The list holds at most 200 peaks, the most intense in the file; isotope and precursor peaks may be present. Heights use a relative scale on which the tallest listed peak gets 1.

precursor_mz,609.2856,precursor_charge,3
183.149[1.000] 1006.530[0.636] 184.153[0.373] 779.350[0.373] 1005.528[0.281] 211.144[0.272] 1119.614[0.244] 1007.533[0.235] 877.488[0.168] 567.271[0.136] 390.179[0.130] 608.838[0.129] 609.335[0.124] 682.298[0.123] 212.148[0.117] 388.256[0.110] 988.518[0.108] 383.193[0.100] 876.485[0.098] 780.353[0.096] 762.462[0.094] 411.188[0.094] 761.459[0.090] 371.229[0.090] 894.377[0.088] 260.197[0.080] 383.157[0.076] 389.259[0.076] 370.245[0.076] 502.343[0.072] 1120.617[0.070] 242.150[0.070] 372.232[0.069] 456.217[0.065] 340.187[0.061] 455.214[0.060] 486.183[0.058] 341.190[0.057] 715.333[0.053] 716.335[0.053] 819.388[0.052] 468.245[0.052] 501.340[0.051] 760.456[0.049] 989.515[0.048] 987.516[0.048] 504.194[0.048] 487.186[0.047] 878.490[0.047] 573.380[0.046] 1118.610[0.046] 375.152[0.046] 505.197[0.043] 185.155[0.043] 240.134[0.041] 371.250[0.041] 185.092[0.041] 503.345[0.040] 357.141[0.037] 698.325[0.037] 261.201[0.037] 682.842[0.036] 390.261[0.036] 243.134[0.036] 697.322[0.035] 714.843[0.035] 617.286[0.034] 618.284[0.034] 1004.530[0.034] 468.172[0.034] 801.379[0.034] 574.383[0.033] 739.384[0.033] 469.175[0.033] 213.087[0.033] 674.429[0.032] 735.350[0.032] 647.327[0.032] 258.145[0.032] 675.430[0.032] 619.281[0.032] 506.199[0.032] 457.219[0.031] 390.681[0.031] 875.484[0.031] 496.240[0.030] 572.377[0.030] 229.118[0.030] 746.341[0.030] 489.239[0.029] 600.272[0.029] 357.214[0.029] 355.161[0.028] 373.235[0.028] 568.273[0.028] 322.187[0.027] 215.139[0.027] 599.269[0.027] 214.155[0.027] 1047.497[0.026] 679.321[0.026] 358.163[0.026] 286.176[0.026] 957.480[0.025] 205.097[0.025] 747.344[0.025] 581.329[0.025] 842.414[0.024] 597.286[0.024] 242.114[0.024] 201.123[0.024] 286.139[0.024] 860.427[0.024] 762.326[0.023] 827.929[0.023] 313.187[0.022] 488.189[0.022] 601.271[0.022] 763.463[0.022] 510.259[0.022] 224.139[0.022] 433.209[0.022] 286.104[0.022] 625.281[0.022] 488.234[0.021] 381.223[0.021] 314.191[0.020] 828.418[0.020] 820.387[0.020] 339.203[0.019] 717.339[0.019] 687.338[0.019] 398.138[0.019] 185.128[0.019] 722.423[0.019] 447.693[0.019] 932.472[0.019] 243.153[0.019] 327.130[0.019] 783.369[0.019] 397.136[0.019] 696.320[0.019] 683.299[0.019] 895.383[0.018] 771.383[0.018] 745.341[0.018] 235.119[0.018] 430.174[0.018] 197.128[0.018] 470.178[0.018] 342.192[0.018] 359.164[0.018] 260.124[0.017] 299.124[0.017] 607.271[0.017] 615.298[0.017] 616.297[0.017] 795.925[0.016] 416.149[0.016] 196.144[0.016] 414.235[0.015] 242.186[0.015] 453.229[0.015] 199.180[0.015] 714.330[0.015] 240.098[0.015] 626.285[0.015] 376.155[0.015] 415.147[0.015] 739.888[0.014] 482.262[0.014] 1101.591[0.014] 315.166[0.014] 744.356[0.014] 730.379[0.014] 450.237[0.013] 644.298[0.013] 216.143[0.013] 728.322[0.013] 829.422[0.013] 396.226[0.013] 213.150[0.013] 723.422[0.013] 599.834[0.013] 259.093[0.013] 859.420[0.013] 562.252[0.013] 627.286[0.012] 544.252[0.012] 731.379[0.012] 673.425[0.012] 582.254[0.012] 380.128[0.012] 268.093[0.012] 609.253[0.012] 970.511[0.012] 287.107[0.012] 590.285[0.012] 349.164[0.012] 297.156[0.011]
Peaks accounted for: 322.19 y2 +FR, 453.23 y3 +M, 567.27 y4 +N, 682.30 y5 +D, 779.35 y6 +P, 390.18 y6^2, 894.38 y7 +D, 447.69 y7^2, 258.15 b2 +EK, 357.21 b3 +V, 615.30 b5 +EE, 819.39 b7 +FG, 932.47 b8 +I, 1047.50 b9 +D, 762.33 y6-17, 240.13 b2-18, 339.20 b3-18, 340.19 b3-17, 468.25 b4-18, 235.12 b4-17^2, 597.29 b5-18, 744.36 b6-18, 745.34 b6-17, 801.38 b7-18, 390.68 y6^2+i, 568.27 y4+i, 683.30 y5+i, 780.35 y6+i, 820.39 b7+i, 895.38 y7+i
Proposed peptide: EKVEEFGIDPDNMFR - 99%
PTMs: none; Precursor error: -0.2 ppm; Matched intensity: 16%; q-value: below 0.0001

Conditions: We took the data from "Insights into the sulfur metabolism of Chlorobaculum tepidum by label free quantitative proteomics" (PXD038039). Origin (species): Chlorobaculum tepidum TLS. Conditions of this sample: material: whole cell lysate; time: 20 hours post incubation. Protease used: trypsin. Method used for fragmentation: HCD.